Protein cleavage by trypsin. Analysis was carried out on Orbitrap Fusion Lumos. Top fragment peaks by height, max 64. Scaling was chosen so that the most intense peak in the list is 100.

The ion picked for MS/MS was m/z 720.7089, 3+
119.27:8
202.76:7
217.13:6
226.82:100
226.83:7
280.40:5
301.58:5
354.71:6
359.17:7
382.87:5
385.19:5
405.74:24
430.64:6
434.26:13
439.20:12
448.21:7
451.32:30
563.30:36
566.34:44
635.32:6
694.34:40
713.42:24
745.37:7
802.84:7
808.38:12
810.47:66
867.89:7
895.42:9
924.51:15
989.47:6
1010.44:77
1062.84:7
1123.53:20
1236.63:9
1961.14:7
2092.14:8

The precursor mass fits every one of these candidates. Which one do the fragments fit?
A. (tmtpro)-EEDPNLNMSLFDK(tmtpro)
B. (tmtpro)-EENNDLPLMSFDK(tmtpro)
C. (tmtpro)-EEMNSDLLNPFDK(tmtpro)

C. How many b and y ions does each candidate match? 5 for A, 5 for B and 13 for C.

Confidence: 0.99
Peaks accounted for: NPF internal at 359.17; y4++ at 405.74; b1+ at 434.26; y1+ at 451.32; b2+ at 563.30; y2+ at 566.34; b3+ at 694.34; y3+ at 713.42; b4+ at 808.38; y4+ at 810.47; b5+ at 895.42; y5+ at 924.51; b6+ at 1010.44; b7+ at 1123.53